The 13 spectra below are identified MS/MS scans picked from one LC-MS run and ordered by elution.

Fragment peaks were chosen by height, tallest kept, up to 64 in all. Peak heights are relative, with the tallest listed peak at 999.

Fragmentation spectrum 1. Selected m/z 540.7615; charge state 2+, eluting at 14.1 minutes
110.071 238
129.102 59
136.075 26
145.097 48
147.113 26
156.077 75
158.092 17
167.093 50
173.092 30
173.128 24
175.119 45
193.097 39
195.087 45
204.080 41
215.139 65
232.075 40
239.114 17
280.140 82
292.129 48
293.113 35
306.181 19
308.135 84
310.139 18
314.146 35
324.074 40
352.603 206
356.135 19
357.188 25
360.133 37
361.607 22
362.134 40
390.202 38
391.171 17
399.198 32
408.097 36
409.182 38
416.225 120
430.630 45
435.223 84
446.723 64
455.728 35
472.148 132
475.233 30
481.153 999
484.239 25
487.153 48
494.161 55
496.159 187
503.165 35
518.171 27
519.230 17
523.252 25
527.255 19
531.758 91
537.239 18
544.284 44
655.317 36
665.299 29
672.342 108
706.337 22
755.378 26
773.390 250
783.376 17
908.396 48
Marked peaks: y(1) = 175.119; y(4) = 416.225; y(5) = 544.284; y(6) = 672.342; y(7) = 773.390; y(8)++ = 455.728; y(9)++ = 484.239; b(3) = 308.135; b(4) = 409.182; b(5) = 537.239; b(6) = 665.299; y(1)-NH3 = 158.092; y(4)-NH3 = 399.198; y(5)-NH3 = 527.255; y(6)-NH3 = 655.317; y(7)-H2O = 755.378; y(8)-H2O++ = 446.723; y(9)-H2O++ = 475.233; b(4)-H2O = 391.171; b(5)-H2O = 519.230; a(3) = 280.140; p-H2O++ = 531.758; immonium H = 110.071
Proposed sequence: (ac)-AGHTQQPSGR (prob. 99%)

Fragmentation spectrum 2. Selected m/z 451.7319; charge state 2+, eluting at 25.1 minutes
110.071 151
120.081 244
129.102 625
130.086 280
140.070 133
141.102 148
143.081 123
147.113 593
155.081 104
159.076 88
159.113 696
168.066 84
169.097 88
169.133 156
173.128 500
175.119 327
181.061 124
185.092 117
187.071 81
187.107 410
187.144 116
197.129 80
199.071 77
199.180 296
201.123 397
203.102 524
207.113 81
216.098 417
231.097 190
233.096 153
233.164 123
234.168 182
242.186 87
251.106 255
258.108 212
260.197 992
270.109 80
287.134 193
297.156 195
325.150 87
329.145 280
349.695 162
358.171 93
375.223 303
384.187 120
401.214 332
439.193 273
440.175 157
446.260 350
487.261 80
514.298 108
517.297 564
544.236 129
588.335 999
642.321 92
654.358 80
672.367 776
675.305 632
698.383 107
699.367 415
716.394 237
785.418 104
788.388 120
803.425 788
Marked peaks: y(1) = 175.119; y(3) = 401.214; y(4) = 514.298; y(6) = 672.367; b(2) = 231.097; y(2)-NH3 = 287.134; y(3)-NH3 = 384.187; y(6)-H2O = 654.358; b(3)-H2O = 270.109; a(2) = 203.102
Proposed sequence: TEGTLPER (prob. 95%)
Likely co-fragmented peptide: VSQAAADLK [z=2] - y(1) = 147.113; b(2) = 187.107; y(2) = 260.197; y(3) = 375.223; y(4) = 446.260; y(5) = 517.297; y(6) = 588.335; y(7) = 716.394; y(8) = 803.425

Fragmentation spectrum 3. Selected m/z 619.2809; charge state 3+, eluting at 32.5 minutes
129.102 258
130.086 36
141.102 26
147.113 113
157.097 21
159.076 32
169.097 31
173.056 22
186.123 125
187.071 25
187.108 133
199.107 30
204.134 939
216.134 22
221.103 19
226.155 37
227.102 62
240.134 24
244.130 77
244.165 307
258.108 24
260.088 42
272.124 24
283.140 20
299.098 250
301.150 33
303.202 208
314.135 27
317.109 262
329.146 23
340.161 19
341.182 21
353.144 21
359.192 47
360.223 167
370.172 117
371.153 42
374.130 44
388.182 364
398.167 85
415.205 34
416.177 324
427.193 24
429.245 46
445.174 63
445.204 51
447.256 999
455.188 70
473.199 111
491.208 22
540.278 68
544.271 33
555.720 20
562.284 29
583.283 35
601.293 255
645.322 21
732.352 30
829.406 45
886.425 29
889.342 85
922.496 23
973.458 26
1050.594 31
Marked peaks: y(1) = 147.113; y(2) = 244.165; y(5)++ = 244.130; y(6) = 544.271; y(7) = 645.322; y(8) = 732.352; y(9) = 829.406; y(9)++ = 415.205; y(10) = 886.425; y(11) = 973.458; b(2) = 187.071; y(1)-H2O = 129.102; y(1)-NH3 = 130.086; y(2)-H2O = 226.155; a(2) = 159.076
Proposed sequence: DAEQEPAAASGPSTGGDAPK (prob. 85%); or something else (prob. 15%)

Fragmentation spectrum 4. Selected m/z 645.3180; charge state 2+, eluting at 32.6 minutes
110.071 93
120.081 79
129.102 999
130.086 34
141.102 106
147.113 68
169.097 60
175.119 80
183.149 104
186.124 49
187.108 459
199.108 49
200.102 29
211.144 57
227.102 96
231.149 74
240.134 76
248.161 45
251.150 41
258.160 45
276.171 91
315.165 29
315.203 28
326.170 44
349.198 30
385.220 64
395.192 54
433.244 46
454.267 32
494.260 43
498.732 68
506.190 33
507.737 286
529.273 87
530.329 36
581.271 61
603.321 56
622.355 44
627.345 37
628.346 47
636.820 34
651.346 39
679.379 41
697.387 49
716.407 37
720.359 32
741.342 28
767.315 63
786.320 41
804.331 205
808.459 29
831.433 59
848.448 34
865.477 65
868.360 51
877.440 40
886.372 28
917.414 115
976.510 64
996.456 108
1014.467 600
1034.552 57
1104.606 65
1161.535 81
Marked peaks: y(1) = 147.113; y(2) = 248.161; y(3) = 385.220; y(5) = 529.273; y(7) = 804.331; y(8) = 917.414; y(9) = 1014.467; y(9)++ = 507.737; y(10) = 1161.535; y(10)++ = 581.271; b(2) = 276.171; y(1)-H2O = 129.102; y(1)-NH3 = 130.086; y(7)-H2O = 786.320; y(9)-H2O = 996.456; y(9)-H2O++ = 498.732; b(2)-H2O = 258.160; immonium H = 110.071; immonium F = 120.081
Proposed sequence: KFPLC(cam)DGSHTK (prob. 99%)

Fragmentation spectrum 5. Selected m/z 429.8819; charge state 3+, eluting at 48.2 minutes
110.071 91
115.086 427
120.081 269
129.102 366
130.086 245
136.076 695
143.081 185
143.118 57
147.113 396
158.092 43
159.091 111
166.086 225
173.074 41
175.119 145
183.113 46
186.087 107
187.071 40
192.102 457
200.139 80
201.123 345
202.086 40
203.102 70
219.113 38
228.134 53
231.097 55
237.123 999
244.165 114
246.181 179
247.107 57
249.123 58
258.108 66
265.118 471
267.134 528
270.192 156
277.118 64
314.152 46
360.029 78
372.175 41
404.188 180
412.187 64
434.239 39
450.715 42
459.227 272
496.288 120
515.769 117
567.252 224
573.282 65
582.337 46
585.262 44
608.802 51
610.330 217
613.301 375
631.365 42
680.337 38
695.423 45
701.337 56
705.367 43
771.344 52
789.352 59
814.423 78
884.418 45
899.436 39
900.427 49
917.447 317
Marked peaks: y(1) = 147.113; y(3) = 434.239; y(5) = 705.367; y(7) = 917.447; y(7)++ = 459.227; y(8)++ = 515.769; y(9)++ = 573.282; y(10)++ = 608.802; b(2) = 143.081; b(3) = 258.108; y(1)-H2O = 129.102; y(1)-NH3 = 130.086; y(7)-H2O = 899.436; y(7)-NH3 = 900.427; y(7)-NH3++ = 450.715; a(2) = 115.086; internal PDRDT = 585.262; internal PDRDTW = 771.344; immonium W = 159.091
Proposed sequence: AADLPDRDTWK (prob. 99%)
Likely co-fragmented peptide: RLPENLYNDR [z=3] - y(1) = 175.119; b(2) = 270.192; y(3) = 404.188; b(4) = 496.288; y(4) = 567.252; b(5) = 610.330; y(5) = 680.337

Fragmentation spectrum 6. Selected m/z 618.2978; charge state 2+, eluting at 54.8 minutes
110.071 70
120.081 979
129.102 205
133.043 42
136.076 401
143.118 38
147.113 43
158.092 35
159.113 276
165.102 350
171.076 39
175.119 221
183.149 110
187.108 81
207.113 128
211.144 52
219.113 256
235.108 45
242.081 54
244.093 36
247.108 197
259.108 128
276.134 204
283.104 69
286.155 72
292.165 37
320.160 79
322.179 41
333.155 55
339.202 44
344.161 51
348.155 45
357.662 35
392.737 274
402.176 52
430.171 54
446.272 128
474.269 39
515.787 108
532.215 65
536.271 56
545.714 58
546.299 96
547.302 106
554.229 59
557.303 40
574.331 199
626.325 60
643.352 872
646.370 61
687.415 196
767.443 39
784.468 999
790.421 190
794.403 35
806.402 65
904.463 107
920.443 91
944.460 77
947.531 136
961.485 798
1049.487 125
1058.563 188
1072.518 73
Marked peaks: y(1) = 175.119; y(4) = 547.302; y(5) = 646.370; y(6) = 806.402; y(7) = 920.443; y(8) = 1049.487; b(2) = 187.108; y(1)-NH3 = 158.092; a(2) = 159.113; immonium C(cam) = 133.043
Proposed sequence: SVENC(cam)VC(cam)IVR (prob. 90%)

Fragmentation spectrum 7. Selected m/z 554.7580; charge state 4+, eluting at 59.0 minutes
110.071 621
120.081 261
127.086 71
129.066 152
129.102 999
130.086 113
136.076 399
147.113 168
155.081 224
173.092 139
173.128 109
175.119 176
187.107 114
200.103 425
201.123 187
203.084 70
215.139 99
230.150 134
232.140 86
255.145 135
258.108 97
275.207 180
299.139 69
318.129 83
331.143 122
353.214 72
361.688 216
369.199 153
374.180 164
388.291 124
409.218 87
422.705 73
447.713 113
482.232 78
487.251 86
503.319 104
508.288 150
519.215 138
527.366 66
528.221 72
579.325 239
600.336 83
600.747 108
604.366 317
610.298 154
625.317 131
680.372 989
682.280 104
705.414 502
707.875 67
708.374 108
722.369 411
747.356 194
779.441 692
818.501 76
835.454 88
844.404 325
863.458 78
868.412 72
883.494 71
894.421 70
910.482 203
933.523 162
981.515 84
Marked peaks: y(1) = 175.119; y(2) = 232.140; y(3) = 369.199; y(6) = 625.317; y(7) = 722.369; y(7)++ = 361.688; y(8) = 835.454; b(9)++ = 528.221; b(9)-H2O++ = 519.215; b(10)-H2O++ = 600.747; b(11)-H2O++ = 682.280; a(2) = 173.092; immonium H = 110.071; immonium F = 120.081; immonium Y = 136.076
Proposed sequence: EASFHC(cam)SVHYYLPAGQHGR (prob. 90%)
Likely co-fragmented peptide: GAAMVTAVAYR [z=2] - b(2) = 129.066; b(3) = 200.103; b(4) = 331.143; y(3) = 409.218; y(4) = 508.288; y(5) = 579.325; y(6) = 680.372; y(7) = 779.441; y(8) = 910.482; y(9) = 981.515

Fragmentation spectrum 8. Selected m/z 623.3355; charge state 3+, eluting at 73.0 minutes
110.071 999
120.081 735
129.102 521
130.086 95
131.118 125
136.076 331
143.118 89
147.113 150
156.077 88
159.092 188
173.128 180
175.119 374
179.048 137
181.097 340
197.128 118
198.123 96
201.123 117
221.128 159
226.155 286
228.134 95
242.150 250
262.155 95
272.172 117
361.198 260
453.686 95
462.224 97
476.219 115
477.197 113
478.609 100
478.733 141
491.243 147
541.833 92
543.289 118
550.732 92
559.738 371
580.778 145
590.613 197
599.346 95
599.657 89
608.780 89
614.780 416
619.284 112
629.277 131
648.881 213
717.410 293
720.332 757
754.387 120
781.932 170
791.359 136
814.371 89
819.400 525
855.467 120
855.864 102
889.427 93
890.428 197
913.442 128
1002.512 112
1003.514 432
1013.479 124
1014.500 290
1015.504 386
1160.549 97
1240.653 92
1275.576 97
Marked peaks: y(1) = 175.119; y(8)++ = 541.833; y(9)++ = 599.346; y(10)++ = 648.881; y(11)++ = 717.410; y(12)++ = 781.932; y(13)++ = 855.467; y(14)+++ = 599.657; immonium H = 110.071; immonium F = 120.081
Proposed sequence: ASFEHVDRFHQLILR (prob. 99%)

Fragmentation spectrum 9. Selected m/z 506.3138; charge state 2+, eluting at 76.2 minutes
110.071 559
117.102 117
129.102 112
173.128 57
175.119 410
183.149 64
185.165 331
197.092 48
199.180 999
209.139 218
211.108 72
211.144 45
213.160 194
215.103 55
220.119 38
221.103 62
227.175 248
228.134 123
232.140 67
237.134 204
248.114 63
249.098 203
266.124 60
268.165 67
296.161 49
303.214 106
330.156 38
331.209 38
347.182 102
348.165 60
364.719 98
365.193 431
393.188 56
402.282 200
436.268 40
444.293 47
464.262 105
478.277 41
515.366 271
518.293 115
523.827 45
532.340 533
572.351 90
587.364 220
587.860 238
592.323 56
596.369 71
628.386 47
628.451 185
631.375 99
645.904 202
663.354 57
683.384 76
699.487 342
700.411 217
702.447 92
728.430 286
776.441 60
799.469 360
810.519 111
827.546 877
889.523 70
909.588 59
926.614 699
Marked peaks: y(1) = 175.119; y(4) = 518.293; y(5) = 631.375; y(6) = 728.430; y(6)++ = 364.719; y(7) = 799.469; b(2) = 213.160; a(2) = 185.165
Proposed sequence: VIAPLLTER (prob. 99%)
Likely co-fragmented peptide: LIVQHVQALLVKR [z=3] - b(2) = 227.175; y(2) = 303.214; y(3) = 402.282; y(4) = 515.366; y(5) = 628.451; y(6) = 699.487; y(7) = 827.546; b(8) = 889.523; y(8) = 926.614

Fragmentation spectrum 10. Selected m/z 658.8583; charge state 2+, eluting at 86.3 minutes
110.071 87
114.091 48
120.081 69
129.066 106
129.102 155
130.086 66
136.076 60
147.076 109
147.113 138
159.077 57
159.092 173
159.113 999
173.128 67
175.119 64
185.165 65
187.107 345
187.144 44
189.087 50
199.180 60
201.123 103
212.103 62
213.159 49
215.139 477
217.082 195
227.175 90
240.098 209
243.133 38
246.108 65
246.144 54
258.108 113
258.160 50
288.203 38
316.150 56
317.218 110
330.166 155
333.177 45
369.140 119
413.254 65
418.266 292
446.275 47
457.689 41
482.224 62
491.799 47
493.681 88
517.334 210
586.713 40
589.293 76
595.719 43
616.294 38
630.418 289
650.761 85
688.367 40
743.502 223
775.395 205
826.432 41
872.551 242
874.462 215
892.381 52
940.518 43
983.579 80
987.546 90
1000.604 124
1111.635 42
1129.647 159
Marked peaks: y(1) = 175.119; y(2) = 288.203; y(5) = 589.293; y(6) = 688.367; y(7) = 775.395; y(8) = 874.462; y(9) = 987.546; b(2) = 217.082; b(3) = 330.166; a(2) = 189.087
Proposed sequence: SELIVSVGDEIR (prob. 90%)

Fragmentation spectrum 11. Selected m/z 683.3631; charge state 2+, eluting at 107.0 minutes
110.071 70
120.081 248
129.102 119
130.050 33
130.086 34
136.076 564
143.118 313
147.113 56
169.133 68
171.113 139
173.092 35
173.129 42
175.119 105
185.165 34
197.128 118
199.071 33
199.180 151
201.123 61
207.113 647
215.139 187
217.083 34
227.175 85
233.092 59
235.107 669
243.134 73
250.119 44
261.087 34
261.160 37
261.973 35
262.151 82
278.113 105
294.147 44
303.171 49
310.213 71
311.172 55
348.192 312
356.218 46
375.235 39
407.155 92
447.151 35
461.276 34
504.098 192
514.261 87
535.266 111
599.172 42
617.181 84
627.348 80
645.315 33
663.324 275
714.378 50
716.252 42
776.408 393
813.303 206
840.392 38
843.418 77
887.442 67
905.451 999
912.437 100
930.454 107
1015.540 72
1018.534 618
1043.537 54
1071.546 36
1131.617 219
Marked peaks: y(1) = 175.119; y(2) = 262.151; y(3) = 375.235; y(4) = 535.266; y(5) = 663.324; y(6) = 776.408; y(7) = 905.451; y(8) = 1018.534; y(9) = 1131.617; b(2) = 235.107; b(3) = 348.192; b(4) = 461.276; y(5)-H2O = 645.315; y(7)-H2O = 887.442; a(2) = 207.113; internal IS-CO = 173.129; internal LI-CO = 199.180; internal IS = 201.123; internal IE-CO = 215.139; internal LI = 227.175; internal IE = 243.134; internal FL = 261.160; internal LIE = 356.218; immonium F = 120.081
Proposed sequence: SFLIEIQC(cam)ISR (prob. 99%)

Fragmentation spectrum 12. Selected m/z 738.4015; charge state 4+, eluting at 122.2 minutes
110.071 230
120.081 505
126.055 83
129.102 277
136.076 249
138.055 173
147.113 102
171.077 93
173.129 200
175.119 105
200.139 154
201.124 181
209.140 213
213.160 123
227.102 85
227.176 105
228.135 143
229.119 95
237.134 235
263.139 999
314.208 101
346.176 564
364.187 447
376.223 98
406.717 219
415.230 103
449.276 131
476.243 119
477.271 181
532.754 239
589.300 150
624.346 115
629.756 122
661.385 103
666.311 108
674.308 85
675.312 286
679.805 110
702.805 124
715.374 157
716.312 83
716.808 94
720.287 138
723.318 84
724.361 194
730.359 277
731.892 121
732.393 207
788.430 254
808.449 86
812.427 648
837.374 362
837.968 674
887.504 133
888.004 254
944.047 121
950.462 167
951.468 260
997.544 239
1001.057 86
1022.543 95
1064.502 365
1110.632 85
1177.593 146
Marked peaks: y(1) = 175.119; y(6) = 715.374; y(7) = 812.427; y(7)++ = 406.717; y(9) = 997.544; y(10) = 1110.632; y(11)++ = 624.346; y(13)++ = 731.892; y(15)++ = 837.968; y(16)++ = 887.504; y(17)++ = 944.047; b(8) = 837.374; b(9) = 950.462; b(10) = 1064.502; b(10)++ = 532.754; b(11) = 1177.593; b(11)++ = 589.300; b(15)++ = 788.430; immonium H = 110.071; y(13)++ iso1 = 732.393; y(16)++ iso1 = 888.004
Proposed sequence: DSGHPETLINLVVLSQHLGKPPEVTNR (prob. 99%)

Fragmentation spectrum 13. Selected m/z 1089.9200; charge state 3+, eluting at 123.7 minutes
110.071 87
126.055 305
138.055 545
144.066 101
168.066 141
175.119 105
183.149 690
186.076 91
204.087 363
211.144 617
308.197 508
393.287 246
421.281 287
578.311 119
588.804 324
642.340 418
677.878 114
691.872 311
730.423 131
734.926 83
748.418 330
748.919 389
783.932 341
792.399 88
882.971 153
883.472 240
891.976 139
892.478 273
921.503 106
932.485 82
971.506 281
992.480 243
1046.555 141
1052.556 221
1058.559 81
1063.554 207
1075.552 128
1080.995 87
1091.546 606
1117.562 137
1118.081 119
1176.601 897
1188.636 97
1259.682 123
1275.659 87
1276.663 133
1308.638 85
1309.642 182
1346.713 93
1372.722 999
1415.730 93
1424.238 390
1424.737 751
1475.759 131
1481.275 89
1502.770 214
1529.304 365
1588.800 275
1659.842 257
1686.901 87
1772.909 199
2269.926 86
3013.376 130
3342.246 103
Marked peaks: y(1) = 175.119; y(6) = 730.423; y(8) = 932.485; y(10) = 1176.601; y(10)++ = 588.804; y(11) = 1275.659; y(12) = 1372.722; y(14) = 1588.800; y(15) = 1659.842; y(16) = 1772.909; y(26)++ = 1424.238; y(28)++ = 1529.304; b(2) = 211.144; b(3) = 308.197; b(4) = 421.281; b(14)++ = 748.418; y(26)-NH3++ = 1415.730; a(2) = 183.149; a(4) = 393.287; immonium H = 110.071; b(14)++ iso1 = 748.919; y(11) iso1 = 1276.663; y(26)++ iso1 = 1424.737
Proposed sequence: LPPLPSLTSQPHQVLASEPVPFSDLQQVSR (prob. 90%)

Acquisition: Organism(s): Bos taurus. Sample details: material: rod outer segment membranes. The proteins were cleaved with trypsin. The measurements used Orbitrap Exploris 480 as the mass spectrometer and HCD for fragmentation.